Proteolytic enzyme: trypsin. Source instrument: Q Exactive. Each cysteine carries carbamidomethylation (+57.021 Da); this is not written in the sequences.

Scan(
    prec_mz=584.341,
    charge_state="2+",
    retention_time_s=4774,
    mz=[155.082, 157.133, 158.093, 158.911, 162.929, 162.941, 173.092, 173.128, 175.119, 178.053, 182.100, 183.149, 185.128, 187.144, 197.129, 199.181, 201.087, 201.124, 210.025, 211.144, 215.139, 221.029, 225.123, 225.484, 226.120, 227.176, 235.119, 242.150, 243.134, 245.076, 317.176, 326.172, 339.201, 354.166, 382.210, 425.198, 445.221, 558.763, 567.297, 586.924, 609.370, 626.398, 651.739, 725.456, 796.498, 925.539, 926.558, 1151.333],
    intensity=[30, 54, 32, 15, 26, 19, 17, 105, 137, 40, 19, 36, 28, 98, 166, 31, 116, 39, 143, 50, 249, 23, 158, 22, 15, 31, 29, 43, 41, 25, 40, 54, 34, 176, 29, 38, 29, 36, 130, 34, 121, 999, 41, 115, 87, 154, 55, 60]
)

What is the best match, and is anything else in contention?
ELEAVPLLQR (0.99)

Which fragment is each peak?
158.093 y1-NH3, 173.092 int(EA-CO), 175.119 y1, 183.149 int(PL-CO), 197.129 int(VP), 199.181 int(LL-CO), 201.087 int(EA), 211.144 int(PL), 215.139 a2, 225.123 b2-H2O, 227.176 int(LL), 242.150 int(LQ), 243.134 b2, 354.166 b3-H2O, 425.198 b4-H2O, 609.370 y5-NH3, 626.398 y5, 725.456 y6, 796.498 y7, 925.539 y8

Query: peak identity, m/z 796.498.
m/z 796.498 is labelled y7, which refers to the last 7 residues (AVPLLQR), charge 1+.

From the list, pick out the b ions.
b2.

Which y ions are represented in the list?
y1, y5, y6, y7 and y8.

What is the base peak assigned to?
The signal at m/z 626.398 corresponds to y5, namely the last 5 residues (PLLQR), charge 1+.